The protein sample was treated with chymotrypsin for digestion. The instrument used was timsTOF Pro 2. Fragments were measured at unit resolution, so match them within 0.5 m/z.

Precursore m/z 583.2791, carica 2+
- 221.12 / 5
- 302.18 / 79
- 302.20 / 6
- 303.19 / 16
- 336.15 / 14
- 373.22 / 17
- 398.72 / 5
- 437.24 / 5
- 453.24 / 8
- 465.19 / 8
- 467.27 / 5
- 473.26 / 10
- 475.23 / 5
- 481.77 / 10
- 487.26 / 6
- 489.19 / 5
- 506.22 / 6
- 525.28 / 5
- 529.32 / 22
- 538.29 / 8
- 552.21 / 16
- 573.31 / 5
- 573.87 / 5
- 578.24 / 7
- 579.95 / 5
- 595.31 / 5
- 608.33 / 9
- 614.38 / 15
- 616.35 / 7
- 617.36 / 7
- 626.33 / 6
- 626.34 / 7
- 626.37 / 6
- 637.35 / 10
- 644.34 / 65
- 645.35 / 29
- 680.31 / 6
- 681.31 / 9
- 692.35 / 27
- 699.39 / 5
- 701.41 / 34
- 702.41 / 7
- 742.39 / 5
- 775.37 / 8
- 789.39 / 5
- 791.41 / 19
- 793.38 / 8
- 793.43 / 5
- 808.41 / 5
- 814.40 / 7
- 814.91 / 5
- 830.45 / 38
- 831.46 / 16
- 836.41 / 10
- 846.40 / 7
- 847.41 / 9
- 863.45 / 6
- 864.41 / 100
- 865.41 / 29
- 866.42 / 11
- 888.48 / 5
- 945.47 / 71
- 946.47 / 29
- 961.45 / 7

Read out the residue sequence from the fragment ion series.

The precursor, m/z 583.2791 with charge state 2+, has neutral mass 1164.544 Da.

y ions, from the C-terminus, starting at water plus a proton (19.018):
y2 302.18: +283.16 = tentatively P + W, order unknown
y3 373.22: +71.04 = A
y5 614.38: +241.16 = tentatively K/Q + L/I, order unknown
y6 701.41: +87.03 = S
y7 830.45: +129.04 = E
y8 945.47: +115.02 = D
How far from the last y ion to MH+? 220.08 = tentatively G + Y, order unknown

Take a proton (1.007) as the start and read the b series from the N-terminus:
b2 221.12: +220.11 = tentatively G + Y, order unknown
b3 336.15: +115.03 = D
b4 465.19: +129.04 = E
b5 552.21: +87.02 = S
b6 680.31: +128.10 = K/Q
b7 793.38: +113.07 = L/I
b8 864.41: +71.03 = A
b9 961.45: +97.04 = P
From the end of the b ladder to the whole peptide (MH+, less water): 186.09 = W

The steps fix [220.11]DES(K/Q)LAPW, where a mass stands for residues that they leave open. Each L may be isoleucine.

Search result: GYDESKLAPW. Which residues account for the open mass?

220.11: GY, 220.085 by calculation
Total: 1164.545 Da calculated, 1164.544 Da from the precursor.

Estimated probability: 99%
Fragment matches: b2 (221.12), y2 (302.18), b3 (336.15), y3 (373.22), a4 (437.24), b4 (465.19), y8++ (473.26), b5 (552.21), y5 (614.38), b6 (680.31), y6 (701.41), y6 isotope (702.41), b7-H2O (775.37), b7 (793.38), y7 (830.45), y7 isotope (831.46), a8 (836.41), b8-H2O (846.40), b8-NH3 (847.41), b8 (864.41), b8 isotope (865.41), y8 (945.47), y8 isotope (946.47), b9 (961.45)